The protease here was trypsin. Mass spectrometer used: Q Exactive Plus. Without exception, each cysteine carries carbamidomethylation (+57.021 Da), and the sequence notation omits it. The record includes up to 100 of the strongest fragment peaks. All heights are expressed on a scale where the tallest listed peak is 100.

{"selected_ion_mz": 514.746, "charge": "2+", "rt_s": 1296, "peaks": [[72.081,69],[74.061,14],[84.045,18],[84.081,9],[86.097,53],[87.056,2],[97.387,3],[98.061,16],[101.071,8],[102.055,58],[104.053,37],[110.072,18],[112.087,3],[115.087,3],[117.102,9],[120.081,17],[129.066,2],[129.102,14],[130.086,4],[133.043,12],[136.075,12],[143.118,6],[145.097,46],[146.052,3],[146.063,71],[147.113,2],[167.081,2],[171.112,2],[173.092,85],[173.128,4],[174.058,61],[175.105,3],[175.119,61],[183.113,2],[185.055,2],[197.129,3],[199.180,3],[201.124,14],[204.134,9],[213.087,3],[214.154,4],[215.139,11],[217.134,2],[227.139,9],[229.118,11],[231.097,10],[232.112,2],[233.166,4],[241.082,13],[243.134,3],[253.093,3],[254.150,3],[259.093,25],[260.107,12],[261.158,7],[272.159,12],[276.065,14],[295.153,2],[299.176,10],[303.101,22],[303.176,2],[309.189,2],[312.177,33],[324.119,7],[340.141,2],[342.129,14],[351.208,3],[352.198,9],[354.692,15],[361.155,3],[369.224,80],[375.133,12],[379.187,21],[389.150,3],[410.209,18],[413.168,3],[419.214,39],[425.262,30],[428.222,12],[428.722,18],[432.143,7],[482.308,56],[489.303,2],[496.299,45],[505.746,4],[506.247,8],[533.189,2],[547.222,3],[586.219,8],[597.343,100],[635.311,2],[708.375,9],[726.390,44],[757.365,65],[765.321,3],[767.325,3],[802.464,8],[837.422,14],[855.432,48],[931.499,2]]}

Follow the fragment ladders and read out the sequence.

The precursor is at m/z 514.746, its charge is 2+, and its neutral mass is 1027.477 Da.

y ladder from the C-terminus, baseline water + proton = 19.018:
y1 175.119: +156.101 = R
y2 312.177: +137.058 = H
y3 425.262: +113.085 = L/I
y4 496.299: +71.037 = A
y5 597.343: +101.044 = T
y6 726.390: +129.047 = E
y7 855.432: +129.042 = E
Remainder from the last y ion to MH+: 173.05 = M with the terminal +42.01

b series from the N-terminal end, starting value H+ (1.007):
b1 174.058: +173.051 = M with the terminal +42.01
b2 303.101: +129.043 = E
b3 432.143: +129.042 = E
b4 533.189: +101.046 = T

The peptide assignment is (+42.01)-MEETALHR, for which the calculated mass is 1027.476 Da. Caveat: nothing in these steps tells L from I.

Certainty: 99%
Fragment matches: 597.343: y5+, 146.063: a1+, 175.119: y1+, 174.058: b1+, 102.055: E immonium, 86.097: L/I immonium, 855.432: y7+, 496.299: y4+, 726.390: y6+, 419.214: y7-H2O++, 104.053: M immonium, 312.177: y2+, 425.262: y3+, 259.093: int. EE, 303.101: b2+, 110.072: H immonium, 84.045: E-H2O immonium, 354.692: y6-H2O++, 837.422: y7-H2O+, 74.061: T immonium, 241.082: int. EE-H2O, 428.222: y7++, 231.097: int. ET, 299.176: y5++, 708.375: y6-H2O+, 586.219: b5-H2O+, 432.143: b3+, 505.746: parent-H2O++, 112.087: R-NH3 immonium, 213.087: int. ET-H2O, 295.153: y2-NH3+, 533.189: b4+
Apparently also in the isolation window: TAVCDIPPR [z=2] - 173.092: b2+, 272.159: b3+, 369.224: y3+, 482.308: y4+, 757.365: y6+